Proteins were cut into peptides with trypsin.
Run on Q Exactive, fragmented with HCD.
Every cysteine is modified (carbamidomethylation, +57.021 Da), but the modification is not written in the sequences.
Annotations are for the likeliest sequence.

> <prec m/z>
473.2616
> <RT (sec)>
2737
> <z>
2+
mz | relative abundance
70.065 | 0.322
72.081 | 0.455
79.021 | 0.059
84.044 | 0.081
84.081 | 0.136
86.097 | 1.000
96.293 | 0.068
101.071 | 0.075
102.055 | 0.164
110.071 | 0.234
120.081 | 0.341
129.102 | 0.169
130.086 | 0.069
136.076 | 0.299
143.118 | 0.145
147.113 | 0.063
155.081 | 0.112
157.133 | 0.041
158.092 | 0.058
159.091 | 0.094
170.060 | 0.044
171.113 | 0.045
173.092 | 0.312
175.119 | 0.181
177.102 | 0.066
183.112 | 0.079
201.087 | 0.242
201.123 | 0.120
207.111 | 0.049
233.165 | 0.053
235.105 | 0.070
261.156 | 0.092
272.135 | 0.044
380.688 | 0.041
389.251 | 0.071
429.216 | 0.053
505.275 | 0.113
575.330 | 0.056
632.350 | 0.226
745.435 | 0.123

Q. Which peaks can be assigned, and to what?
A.
86.10 → imm(L/I)
173.09 → a2
201.09 → b2
632.35 → y5
175.12 → y1
102.06 → imm(E)
745.44 → y6
159.09 → imm(W)
84.04 → imm(E-H2O)
389.25 → y3
158.09 → y1-NH3
575.33 → y4

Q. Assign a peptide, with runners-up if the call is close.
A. AELGWTIR
Estimated probability: 98%
Alternative assignments: n/a